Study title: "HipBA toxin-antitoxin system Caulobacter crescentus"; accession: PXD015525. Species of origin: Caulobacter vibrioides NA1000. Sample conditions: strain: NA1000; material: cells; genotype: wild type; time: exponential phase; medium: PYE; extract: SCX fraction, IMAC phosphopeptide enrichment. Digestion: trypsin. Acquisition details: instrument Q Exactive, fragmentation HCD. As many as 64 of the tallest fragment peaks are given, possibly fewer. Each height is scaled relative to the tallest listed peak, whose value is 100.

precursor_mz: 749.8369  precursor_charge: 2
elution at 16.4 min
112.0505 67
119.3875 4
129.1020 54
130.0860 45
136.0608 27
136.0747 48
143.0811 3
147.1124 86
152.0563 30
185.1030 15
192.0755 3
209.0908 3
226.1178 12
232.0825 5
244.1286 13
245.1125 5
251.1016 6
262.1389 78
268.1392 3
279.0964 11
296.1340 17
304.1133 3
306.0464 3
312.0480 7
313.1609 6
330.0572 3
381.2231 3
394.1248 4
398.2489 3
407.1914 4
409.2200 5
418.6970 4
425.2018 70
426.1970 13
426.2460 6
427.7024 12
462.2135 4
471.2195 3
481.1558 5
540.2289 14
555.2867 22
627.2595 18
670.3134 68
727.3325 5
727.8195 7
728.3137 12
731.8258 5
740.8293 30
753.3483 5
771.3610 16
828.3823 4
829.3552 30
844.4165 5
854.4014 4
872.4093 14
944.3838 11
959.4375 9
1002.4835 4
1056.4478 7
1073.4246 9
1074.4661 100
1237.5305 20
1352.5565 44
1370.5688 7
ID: [+27.9949]-RQIEDTTSDYDK (highly likely)
Mass error: +0.6 ppm
Matched intensity: 80%
Cleavages seen: 11 of 11
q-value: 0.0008
Protein match: Chaperonin GroEL (groEL, B8H163)
Location: 351-362
Species: Caulobacter vibrioides
Observed mass: 1497.659 Da
Order taken from the database: none
Assigned peaks:
147.11 y1 +K
262.14 y2 +D
425.20 y3 +Y
540.23 y4 +D
627.26 y5 +S
728.31 y6 +T
829.36 y7 +T
944.38 y8 +D
1073.42 y9 +E
185.10 b1 +[+27.9949]-R
313.16 b2 +Q
426.25 b3 +I
555.29 b4 +E
670.31 b5 +D
771.36 b6 +T
872.41 b7 +T
959.44 b8 +S
1074.47 b9 +D
1237.53 b10 +Y
1352.56 b11 +D
129.10 y1-H2O
130.09 y1-NH3
244.13 y2-H2O
245.11 y2-NH3
407.19 y3-H2O
296.13 b2-NH3
409.22 b3-NH3
753.35 b6-H2O
854.40 b7-H2O
427.70 b7-H2O(2+)
471.22 b8-H2O(2+)
1056.45 b9-H2O
398.25 a3
844.42 a7
740.83 parent-H2O(2+)
251.10 internal DY-CO
279.10 internal DY
304.11 internal TSD
394.12 internal DYD
481.16 internal SDYD
136.07 immonium Y